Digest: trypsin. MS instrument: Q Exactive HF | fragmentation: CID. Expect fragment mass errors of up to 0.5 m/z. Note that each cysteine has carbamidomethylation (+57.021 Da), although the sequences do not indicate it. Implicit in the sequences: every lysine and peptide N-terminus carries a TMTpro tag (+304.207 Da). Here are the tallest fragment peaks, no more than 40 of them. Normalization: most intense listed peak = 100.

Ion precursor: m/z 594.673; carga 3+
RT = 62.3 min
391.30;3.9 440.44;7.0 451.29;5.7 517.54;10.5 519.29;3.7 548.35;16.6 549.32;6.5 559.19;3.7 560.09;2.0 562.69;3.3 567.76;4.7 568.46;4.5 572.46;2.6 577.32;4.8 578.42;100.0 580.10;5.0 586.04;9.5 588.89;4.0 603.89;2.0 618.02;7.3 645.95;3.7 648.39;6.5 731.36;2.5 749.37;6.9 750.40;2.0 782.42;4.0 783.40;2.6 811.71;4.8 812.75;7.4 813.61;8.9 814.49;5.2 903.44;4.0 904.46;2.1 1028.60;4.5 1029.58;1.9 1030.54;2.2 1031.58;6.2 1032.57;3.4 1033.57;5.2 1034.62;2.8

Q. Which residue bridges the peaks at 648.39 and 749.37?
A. A residue mass of 101.05, that of threonine (T), matches the observed gap of 100.98.

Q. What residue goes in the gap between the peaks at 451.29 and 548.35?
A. The gap equals 97.06 and corresponds to proline (P), which has a residue mass of 97.05.

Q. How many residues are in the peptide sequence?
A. A total of 11 residues.

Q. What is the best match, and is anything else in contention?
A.
1. VDETPGPPHPK (confident, 99%)

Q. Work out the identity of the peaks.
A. y(1) at 451.29, y(2) at 548.35, y(4) at 782.42, y(5)^2 at 440.44, y(7) at 1033.57, y(7)^2 at 517.54, y(8)^2 at 567.76, b(2) at 519.29, b(3) at 648.39, b(4) at 749.37, b(6) at 903.44, b(4)-H2O at 731.36, b(4)+i at 750.40, y(4)+i at 783.40, b(6)+i at 904.46, y(7)+i at 1034.62

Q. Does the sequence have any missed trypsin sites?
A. No.

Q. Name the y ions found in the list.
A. y1, y2, y4, y5, y7 and y8.

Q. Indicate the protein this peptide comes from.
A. Mediator of RNA polymerase II transcription subunit 26 (MED26, O95402), residues 256 to 266.